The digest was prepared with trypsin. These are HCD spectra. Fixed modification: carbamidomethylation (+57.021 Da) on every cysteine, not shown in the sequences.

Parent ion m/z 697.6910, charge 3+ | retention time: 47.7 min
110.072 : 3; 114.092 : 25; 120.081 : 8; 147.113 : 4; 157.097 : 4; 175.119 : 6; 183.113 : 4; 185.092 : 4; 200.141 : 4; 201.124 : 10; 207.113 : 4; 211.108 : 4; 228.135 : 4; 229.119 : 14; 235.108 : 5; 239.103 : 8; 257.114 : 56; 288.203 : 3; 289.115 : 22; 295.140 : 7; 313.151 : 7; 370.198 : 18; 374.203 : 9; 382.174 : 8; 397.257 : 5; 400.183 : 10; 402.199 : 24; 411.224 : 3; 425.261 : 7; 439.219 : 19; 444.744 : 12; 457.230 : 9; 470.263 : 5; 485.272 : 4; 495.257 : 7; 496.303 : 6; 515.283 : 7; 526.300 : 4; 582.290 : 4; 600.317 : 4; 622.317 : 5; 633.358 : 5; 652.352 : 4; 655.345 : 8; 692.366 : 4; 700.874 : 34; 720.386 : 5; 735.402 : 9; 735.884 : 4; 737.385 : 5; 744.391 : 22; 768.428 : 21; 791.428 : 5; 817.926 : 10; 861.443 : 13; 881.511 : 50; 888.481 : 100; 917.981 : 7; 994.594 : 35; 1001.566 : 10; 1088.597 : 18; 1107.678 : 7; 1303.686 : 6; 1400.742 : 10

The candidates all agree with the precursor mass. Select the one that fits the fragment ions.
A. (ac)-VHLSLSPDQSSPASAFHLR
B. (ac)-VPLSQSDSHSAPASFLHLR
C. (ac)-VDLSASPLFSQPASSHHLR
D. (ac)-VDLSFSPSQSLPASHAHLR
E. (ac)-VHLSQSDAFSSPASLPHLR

The answer is (ac)-VDLSFSPSQSLPASHAHLR, option D. Per candidate, the matched b and y ions number 3 for A, 3 for B, 9 for C, 22 for D and 3 for E.

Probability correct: 99%
Labelled peaks: y1 = 175.12 | y2 = 288.20 | y3 = 425.26 | y4 = 496.30 | y5 = 633.36 | y6 = 720.39 | y7 = 791.43 | y8 = 888.48 | y8++ = 444.74 | y9 = 1001.57 | y10 = 1088.60 | y12 = 1303.69 | y12++ = 652.35 | y13 = 1400.74 | y13++ = 700.87 | y14++ = 744.39 | y15++ = 817.93 | y16++ = 861.44 | y17++ = 917.98 | b2 = 257.11 | b3 = 370.20 | b4 = 457.23 | y11-NH3++ = 600.32 | y13-NH3++ = 692.37 | y14-NH3++ = 735.88 | b2-H2O = 239.10 | b4-H2O = 439.22 | a1 = 114.09 | a2 = 229.12 | internal SP-CO = 157.10 | internal LS-H2O = 183.11 | internal SP = 185.09 | internal LS = 201.12 | internal SF-CO = 207.11 | internal SF = 235.11 | internal PSQ-H2O = 295.14 | internal PSQ = 313.15 | internal SPSQ = 400.18 | imm(H) = 110.07 | imm(F) = 120.08